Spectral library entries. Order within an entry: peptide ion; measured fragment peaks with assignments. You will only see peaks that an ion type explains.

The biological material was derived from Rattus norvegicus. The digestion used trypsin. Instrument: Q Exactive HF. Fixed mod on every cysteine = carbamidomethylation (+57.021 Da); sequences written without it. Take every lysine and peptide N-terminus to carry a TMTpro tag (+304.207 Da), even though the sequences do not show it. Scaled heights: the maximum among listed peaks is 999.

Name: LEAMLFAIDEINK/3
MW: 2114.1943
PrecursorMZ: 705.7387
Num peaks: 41
120.081 488 imm F
157.134 27 AI-CO internal
185.128 16 AI internal
191.118 23 FA-CO internal
217.082 12 DE-CO internal
219.113 34 FA internal
229.118 36 ID internal
233.165 12 LF-CO internal
245.077 59 DE internal
261.160 18 LF internal
300.155 31 AID internal
305.214 50 tag ion
332.197 17 LFA internal
358.161 36 IDE internal
418.299 30 b1
447.224 22 FAID internal
451.320 151 y1
547.337 93 b2
565.363 448 y2
618.378 234 b3
661.420 15 y3-NH3
678.447 154 y3
721.423 27 a4
731.408 11 b4-H2O
749.419 806 b4
789.478 23 y4-H2O
807.489 76 y4
834.508 32 a5
844.492 10 b5-H2O
862.502 999 b5
904.505 15 y5-H2O
905.490 22 y5-NH3
922.516 161 y5
981.576 27 a6
1009.571 312 b6
1035.601 41 y6
1080.609 271 b7
1106.640 15 y7
1193.692 13 b8
1308.720 19 b9
1437.764 11 b10
Chance of being right: 99%

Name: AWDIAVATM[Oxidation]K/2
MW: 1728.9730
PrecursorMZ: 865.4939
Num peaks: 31
305.215 59 tag ion
348.257 33 a1
376.252 91 b1
451.320 112 y1
534.361 32 y2-CH4SO
562.331 31 b2
598.356 16 y2
635.405 51 y3-CH4SO
677.358 178 b3
699.405 32 y3
706.442 88 y4-CH4SO
762.447 23 a4
770.441 50 y4
790.442 105 b4
805.511 44 y5-CH4SO
861.479 164 b5
869.509 23 y5
876.547 56 y6-CH4SO
932.553 48 a6
940.546 26 y6
960.548 130 b6
989.632 37 y7-CH4SO
1031.585 74 b7
1053.630 18 y7
1104.657 25 y8-CH4SO
1114.625 11 b8-H2O
1132.633 29 b8
1168.658 12 y8
1290.740 27 y9-CH4SO
1354.737 13 y9
1729.985 999 precursor
Chance of being right: 99%